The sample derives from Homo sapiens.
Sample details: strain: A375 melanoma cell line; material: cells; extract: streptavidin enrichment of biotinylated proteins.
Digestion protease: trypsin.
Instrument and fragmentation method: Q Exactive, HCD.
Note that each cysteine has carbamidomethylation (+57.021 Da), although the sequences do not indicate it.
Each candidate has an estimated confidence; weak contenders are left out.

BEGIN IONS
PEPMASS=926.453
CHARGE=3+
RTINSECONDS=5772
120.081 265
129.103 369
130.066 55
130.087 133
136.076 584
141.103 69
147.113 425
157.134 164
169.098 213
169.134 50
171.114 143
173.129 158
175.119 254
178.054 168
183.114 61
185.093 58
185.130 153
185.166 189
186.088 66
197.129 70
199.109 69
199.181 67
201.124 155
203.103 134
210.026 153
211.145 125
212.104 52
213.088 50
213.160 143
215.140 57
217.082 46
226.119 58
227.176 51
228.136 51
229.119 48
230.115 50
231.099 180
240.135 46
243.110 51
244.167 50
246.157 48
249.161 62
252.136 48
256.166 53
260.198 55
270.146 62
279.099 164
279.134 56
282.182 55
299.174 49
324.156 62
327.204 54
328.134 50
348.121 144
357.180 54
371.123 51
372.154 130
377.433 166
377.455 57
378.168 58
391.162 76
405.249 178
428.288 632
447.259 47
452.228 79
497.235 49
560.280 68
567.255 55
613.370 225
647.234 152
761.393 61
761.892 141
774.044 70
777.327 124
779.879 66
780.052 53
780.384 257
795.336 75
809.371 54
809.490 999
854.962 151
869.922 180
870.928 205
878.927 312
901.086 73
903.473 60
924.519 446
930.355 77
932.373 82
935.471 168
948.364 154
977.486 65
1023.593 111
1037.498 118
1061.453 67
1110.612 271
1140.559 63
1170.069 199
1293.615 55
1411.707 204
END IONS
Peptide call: TEFTQGMILPTM[+15.9949]N[+0.9840]GESVDPVGQPALK (0.95)
Elemental formula: C120H193N29O42S2
Intensity explained: 45%
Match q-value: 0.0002
Protein: Activator of 90 kDa heat shock protein ATPase homolog 1 (AHSA1, O95433)
Species: Homo sapiens
Fragment assignments:
120.081  imm F
129.103  y1-H2O
130.087  y1-NH3
147.113  y1
203.103  a2
213.088  b2-H2O
231.099  b2
260.198  y2
282.182  internal PAL
378.168  b3
405.249  y8²⁺
428.288  y4
613.370  y6
647.234  internal PTM[+15.9949]N[+0.9840]GE
777.327  b7-H2O
779.879  y15²⁺
795.336  b7
809.490  y8
869.922  y17-H2O²⁺
878.927  y17²⁺
903.473  y18-CH4SO²⁺
924.519  y9
935.471  y18²⁺
1023.593  y10
1110.612  y11
1411.707  y14